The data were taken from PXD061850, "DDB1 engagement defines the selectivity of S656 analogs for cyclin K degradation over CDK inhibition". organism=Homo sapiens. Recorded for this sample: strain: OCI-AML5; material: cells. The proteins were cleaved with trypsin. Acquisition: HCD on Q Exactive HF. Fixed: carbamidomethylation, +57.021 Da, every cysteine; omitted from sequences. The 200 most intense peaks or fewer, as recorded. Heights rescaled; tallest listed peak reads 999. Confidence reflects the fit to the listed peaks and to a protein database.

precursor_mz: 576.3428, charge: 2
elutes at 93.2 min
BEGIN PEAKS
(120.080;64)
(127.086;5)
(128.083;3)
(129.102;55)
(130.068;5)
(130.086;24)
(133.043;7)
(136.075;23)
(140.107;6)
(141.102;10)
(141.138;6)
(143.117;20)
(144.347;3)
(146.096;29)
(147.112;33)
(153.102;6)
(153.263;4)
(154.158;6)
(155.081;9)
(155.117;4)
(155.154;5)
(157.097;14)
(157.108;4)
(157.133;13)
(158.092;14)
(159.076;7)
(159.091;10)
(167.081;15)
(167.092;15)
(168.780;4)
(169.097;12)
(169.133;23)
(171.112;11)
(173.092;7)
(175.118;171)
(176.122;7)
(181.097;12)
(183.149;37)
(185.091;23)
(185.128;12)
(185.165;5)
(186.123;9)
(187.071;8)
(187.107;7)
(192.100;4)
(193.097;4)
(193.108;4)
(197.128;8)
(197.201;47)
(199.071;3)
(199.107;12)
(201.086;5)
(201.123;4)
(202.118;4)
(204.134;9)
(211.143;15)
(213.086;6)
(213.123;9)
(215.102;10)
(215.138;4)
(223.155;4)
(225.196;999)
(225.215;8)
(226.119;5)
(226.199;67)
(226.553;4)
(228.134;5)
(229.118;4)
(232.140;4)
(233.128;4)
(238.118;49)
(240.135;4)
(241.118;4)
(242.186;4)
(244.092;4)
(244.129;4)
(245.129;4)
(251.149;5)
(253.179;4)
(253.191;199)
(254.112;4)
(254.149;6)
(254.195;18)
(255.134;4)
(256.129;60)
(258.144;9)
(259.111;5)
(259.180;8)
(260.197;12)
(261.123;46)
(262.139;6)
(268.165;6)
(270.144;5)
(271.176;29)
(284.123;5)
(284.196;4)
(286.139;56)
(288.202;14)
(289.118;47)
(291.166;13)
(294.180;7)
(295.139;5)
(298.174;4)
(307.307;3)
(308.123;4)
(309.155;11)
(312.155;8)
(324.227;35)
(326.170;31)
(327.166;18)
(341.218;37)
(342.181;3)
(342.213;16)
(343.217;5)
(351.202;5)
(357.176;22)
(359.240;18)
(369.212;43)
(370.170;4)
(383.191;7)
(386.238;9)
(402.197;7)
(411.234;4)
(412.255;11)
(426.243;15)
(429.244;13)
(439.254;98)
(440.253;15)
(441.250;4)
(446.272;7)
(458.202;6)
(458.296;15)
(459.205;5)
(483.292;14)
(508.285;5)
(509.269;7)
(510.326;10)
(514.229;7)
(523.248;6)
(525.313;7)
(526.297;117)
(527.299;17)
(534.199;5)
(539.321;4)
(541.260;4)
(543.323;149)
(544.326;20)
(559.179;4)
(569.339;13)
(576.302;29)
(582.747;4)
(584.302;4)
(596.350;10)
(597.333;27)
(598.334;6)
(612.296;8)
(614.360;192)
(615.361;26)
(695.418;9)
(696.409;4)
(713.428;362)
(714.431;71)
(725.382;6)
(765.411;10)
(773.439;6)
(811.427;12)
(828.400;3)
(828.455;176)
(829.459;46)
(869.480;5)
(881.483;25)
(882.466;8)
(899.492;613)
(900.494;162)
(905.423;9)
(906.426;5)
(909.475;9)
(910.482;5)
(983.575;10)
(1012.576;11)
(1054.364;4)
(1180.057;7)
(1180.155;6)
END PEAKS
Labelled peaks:
* 225.196 = a2
* 899.492 = y9
* 713.428 = y7
* 253.191 = b2
* 614.360 = y6
* 828.455 = y8
* 175.118 = y1
* 900.494 = y9+i
* 543.323 = y5
* 526.297 = y5-NH3
* 439.254 = b4
* 714.431 = y7+i
* 226.199 = a2+i
* 256.129 = internal APS
* 286.139 = internal ADV
* 238.118 = internal APS-H2O
* 829.459 = y8+i
* 369.212 = internal PSAI
* 324.227 = b3
* 271.176 = y2-NH3
* 597.333 = y6-NH3
* 615.361 = y6+i
* 881.483 = y9-H2O
* 185.091 = internal PS
* 357.176 = internal ADVA
* 544.326 = y5+i
* 143.117 = internal VA-CO
* 359.240 = y3
* 327.166 = internal APSA
* 254.195 = b2+i
* 527.299 = y5-NH3+i
* 342.213 = y3-NH3
* 167.081 = internal PS-H2O
* 440.253 = b4+i
* 288.202 = y2
* 158.092 = y1-NH3
* 157.097 = internal PS-CO
* 429.244 = y4-NH3
* 157.133 = internal IA-CO
* 185.128 = internal IA
* 811.427 = y8-NH3
* 169.097 = internal AP
* 171.112 = internal VA
* 1012.576 = y10
* 596.350 = y6-H2O
* 215.102 = internal DV
* 141.102 = internal AP-CO
* 695.418 = y7-H2O
* 187.071 = internal AD
* 882.466 = y9-NH3
* 159.076 = internal SA
* 383.191 = internal DVAP
* 446.272 = y4
* 187.107 = internal DV-CO
* 176.122 = y1+i
* 525.313 = y5-H2O
* 140.107 = b1
* 598.334 = y6-NH3+i
* 268.165 = internal VAP
* 343.217 = y3-NH3+i
* 157.108 = y1-H2O
* 696.409 = y7-NH3
Peptide matches:
1) [+26.0157]-LIADVAPSAIR	probable, 85%
2) none of these	unlikely, 15%
Monoisotopic mass: 1150.6710 Da
Precursor mass error: +0.0 ppm
Share of listed intensity explained: 78%
Protein match: Flap endonuclease 1 (FEN1, P39748)
Residues: 9-19
Order taken from the database: none